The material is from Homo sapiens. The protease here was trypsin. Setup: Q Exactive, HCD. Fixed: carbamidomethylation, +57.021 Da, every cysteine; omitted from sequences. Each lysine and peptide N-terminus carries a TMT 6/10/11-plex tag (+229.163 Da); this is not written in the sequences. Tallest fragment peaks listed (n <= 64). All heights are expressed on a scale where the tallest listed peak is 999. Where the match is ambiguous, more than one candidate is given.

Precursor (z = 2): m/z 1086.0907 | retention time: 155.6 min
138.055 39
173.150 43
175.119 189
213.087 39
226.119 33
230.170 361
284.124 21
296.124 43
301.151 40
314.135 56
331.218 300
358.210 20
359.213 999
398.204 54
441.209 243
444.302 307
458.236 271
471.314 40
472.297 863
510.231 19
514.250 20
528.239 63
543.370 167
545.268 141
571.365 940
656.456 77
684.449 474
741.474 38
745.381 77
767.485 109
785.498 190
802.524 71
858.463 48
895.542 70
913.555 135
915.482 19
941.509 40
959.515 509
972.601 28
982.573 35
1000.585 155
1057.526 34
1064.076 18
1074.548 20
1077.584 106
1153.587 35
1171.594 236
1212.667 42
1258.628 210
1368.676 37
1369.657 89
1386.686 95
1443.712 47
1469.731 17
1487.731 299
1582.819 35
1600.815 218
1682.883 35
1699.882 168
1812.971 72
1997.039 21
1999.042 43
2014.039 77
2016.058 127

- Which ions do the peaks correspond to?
  - 175.119: y1+ +R
- 458.236: y4+ +PGE
- 545.268: y5+ +S
- 745.381: y7+ +SL
- 858.463: y8+ +L
- 959.515: y9+ +T
- 1600.815: y15+
- 1699.882: y16+ +V
- 1812.971: y17+ +I
- 359.213: b1+ +E
- 472.297: b2+ +I
- 571.365: b3+ +V
- 1212.667: b9+
- 1997.039: b17+
- 441.209: y4-NH3+
- 528.239: y5-NH3+
- 941.509: y9-H2O+
- 331.218: a1+
- 444.302: a2+
- 543.370: a3+
- 1077.584: prec-NH3++
- 284.124: internal-PGE
- 230.170: cleaved tag

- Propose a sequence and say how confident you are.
  EIVMTQSPPTLSLSPGER (high)

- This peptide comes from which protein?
  Probable non-functional immunoglobulin kappa variable 3-7 (IGKV3-7, A0A075B6H7), residues 21 to 38.

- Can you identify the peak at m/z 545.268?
  The m/z 545.268 peak is y5+, meaning the last 5 residues (SPGER), charge 1+.